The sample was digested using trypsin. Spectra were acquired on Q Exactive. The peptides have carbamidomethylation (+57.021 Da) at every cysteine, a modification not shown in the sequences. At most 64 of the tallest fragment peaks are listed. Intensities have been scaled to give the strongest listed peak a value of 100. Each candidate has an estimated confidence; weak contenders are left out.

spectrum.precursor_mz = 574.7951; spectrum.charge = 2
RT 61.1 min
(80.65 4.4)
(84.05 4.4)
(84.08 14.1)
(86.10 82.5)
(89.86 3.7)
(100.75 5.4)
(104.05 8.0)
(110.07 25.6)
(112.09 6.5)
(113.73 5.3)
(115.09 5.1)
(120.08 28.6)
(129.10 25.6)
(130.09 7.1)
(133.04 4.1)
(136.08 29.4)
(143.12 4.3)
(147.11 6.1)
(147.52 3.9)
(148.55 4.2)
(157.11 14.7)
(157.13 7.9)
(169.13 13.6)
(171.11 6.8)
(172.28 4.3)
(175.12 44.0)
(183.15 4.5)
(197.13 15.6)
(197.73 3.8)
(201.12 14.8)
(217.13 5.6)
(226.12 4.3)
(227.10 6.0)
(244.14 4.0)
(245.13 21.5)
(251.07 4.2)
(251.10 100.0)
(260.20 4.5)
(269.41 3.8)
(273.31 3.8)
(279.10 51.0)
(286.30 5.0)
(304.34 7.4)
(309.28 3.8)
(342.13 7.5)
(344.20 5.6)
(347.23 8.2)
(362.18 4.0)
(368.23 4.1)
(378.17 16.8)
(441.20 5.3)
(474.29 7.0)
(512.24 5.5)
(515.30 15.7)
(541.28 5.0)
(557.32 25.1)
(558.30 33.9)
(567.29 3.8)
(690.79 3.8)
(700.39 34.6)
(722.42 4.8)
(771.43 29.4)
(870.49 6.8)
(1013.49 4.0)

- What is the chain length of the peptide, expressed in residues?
  It has 10 residues.

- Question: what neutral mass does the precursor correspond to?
  1147.576 Da; that is (m/z − 1.00728) times 2.

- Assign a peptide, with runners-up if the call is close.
    DYVAPEDVLK	firm

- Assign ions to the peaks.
  84.05 = immonium E-H2O; 84.08 = immonium K-NH3; 86.10 = immonium L/I; 129.10 = y1-H2O; 130.09 = y1-NH3; 136.08 = immonium Y; 143.12 = internal VA-CO; 147.11 = y1; 171.11 = internal VA; 227.10 = internal PE; 251.10 = a2; 260.20 = y2; 279.10 = b2; 342.13 = internal PED; 378.17 = b3; 441.20 = internal PEDV; 474.29 = y4; 700.39 = y6; 771.43 = y7; 870.49 = y8

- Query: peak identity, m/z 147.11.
  That peak, m/z 147.11, is y1: the last residue (K), charge 1+.

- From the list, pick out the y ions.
  y1, y2, y4, y6, y7 and y8.